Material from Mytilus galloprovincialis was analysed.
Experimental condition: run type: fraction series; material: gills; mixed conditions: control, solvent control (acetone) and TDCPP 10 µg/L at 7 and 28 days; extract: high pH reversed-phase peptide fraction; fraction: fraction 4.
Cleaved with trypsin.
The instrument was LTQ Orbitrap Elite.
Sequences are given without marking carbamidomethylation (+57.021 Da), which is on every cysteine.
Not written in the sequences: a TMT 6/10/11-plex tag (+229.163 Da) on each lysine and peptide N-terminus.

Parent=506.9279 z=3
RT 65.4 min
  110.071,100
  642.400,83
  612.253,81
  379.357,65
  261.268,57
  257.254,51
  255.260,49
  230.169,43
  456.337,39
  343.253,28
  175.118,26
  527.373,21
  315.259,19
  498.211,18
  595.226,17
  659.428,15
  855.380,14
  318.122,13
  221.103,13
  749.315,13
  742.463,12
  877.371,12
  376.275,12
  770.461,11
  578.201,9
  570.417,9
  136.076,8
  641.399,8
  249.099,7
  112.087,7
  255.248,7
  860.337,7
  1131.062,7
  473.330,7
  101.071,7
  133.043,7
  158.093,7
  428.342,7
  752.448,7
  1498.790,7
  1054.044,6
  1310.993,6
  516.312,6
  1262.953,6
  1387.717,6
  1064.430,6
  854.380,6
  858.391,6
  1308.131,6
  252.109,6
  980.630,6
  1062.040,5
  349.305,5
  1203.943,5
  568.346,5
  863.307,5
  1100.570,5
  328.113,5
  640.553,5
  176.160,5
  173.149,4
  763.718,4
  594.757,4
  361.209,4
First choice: LLADQHNYCR, probability 99%
Modifications: only the fixed ones; Theoretical neutral mass: 1517.7612 Da; Error: +0.4 ppm; Backbone bonds with an ion: 8 of 9; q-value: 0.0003; Measured neutral mass: 1517.762 Da; Order not shown by the fragments: Y8-C9
Peak assignments: 101.071 = imm. Q, 110.071 = imm. H, 112.087 = imm. R-NH3, 133.043 = imm. C(cam), 136.076 = imm. Y, 158.093 = y1-NH3, 175.118 = y1, 230.169 = intact tag, 252.109 = internal HN, 315.259 = a1, 318.122 = y2-NH3, 343.253 = b1, 428.342 = a2, 456.337 = b2, 498.211 = y3, 527.373 = b3, 595.226 = y4-NH3, 612.253 = y4, 642.400 = b4, 742.463 = a5, 749.315 = y5, 752.448 = b5-H2O, 770.461 = b5, 860.337 = y6-NH3, 877.371 = y6